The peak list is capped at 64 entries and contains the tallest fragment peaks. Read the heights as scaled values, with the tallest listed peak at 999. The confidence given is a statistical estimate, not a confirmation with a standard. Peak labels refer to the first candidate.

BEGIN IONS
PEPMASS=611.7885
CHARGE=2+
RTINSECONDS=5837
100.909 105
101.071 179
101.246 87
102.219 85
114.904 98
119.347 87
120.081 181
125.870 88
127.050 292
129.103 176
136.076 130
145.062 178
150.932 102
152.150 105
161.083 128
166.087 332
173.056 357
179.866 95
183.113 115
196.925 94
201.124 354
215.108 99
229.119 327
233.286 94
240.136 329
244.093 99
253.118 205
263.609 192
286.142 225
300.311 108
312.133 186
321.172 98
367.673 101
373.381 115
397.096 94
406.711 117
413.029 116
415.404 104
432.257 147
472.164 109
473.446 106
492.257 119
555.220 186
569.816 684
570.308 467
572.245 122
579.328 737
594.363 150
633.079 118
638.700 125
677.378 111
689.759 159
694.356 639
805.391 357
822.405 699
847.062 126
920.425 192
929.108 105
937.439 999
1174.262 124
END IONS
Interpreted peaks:
- 101.07: immonium Q
- 120.08: immonium F
- 145.06: a2
- 166.09: y1
- 173.06: b2
- 183.11: int IS-H2O
- 201.12: int IS
- 229.12: int DL
- 244.09: int DQ
- 253.12: y2
- 286.14: b3
- 579.33: y5
- 694.36: y6
- 805.39: y7-NH3
- 822.41: y7
- 920.43: y8-NH3
- 937.44: y8
Candidate sequences:
- GDLDQDGRISF	99%
Mods: none | Theoretical neutral mass: 1221.5626 Da | Precursor error: -0.1 ppm | Matched intensity: 49% | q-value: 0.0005 | From protein: Plastin-2 (LCP1, P13796) | Position in protein: 61-71 | Organism: Homo sapiens | Precursor neutral mass: 1221.562 Da

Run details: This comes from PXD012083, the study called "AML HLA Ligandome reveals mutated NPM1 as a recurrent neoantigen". The sample was obtained from Homo sapiens. The sample: material: peripheral blood mononuclear cells; clinical group: acute myeloid leukemia; extract: HLA-bound peptides (immunoprecipitation). Which protease was used? None; the peptides were measured undigested. These are HCD spectra.